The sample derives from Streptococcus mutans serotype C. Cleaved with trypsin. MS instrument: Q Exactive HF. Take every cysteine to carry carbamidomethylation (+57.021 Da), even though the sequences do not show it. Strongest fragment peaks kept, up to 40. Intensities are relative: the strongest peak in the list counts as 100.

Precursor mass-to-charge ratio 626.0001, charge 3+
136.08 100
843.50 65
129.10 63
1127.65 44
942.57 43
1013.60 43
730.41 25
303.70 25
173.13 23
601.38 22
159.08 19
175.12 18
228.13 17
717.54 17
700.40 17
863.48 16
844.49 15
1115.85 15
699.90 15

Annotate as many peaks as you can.
y1 (175.12); y5 (601.38); y6 (730.41); y7 (843.50); y8 (942.57); y9 (1013.60); y10 (1127.65); y13^2 (699.90); a2 (159.08); internal LN (228.13); immonium Y (136.08); y13^2 isotope (700.40)

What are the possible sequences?
ADQYASLNAVLEQLKGR (99%)

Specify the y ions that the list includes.
y1, y5, y6, y7, y8, y9, y10 and y13.

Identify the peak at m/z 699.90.
The ion observed at m/z 699.90 is y13^2. It represents the last 13 residues (ASLNAVLEQLKGR), charge 2+.

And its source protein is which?
tRNA (Adenosine(37)-N6)-threonylcarbamoyltransferase complex dimerization subunit type 1 TsaB (tsaB, A0AAX1K0E1), residues 133 to 149.